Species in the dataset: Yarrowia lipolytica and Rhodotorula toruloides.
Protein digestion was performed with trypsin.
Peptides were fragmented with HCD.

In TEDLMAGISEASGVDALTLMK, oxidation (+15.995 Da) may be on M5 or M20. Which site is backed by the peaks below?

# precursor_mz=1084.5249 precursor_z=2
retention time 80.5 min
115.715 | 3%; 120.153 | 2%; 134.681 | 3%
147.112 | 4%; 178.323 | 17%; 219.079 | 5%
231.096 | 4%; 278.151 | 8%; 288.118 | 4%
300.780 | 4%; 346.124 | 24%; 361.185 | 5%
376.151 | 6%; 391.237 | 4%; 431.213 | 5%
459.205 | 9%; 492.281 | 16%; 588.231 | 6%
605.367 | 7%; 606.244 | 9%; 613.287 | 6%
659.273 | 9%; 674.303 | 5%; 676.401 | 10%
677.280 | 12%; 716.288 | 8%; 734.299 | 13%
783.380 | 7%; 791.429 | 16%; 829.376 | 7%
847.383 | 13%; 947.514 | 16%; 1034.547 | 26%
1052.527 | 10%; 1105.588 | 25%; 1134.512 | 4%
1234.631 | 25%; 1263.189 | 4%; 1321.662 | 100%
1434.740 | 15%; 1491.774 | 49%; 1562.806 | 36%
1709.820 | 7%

The residue carrying it is M5: TEDLM[Oxidation]AGISEASGVDALTLMK. ion(s): y13 at 1321.662, y15 at 1491.774 and y16 at 1562.806 | fits: M5 | does not fit: M20.

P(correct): 0.99
Interpreted peaks: 147.112 = y1, 278.151 = y2, 391.237 = y3, 492.281 = y4, 605.367 = y5, 676.401 = y6, 791.429 = y7, 947.514 = y9, 1034.547 = y10, 1105.588 = y11, 1234.631 = y12, 1321.662 = y13, 1434.740 = y14, 1491.774 = y15, 1562.806 = y16, 1709.820 = y17, 231.096 = b2, 346.124 = b3, 459.205 = b4, 606.244 = b5, 677.280 = b6, 734.299 = b7, 847.383 = b8, 1134.512 = b11, 588.231 = b5-H2O, 659.273 = b6-H2O, 716.288 = b7-H2O, 783.380 = b8-CH4SO, 829.376 = b8-H2O, 431.213 = a4, 1052.527 = p-CH4SO(2+), 219.079 = M[Oxidation]A internal, 288.118 = SEA internal, 376.151 = DLM[Oxidation] internal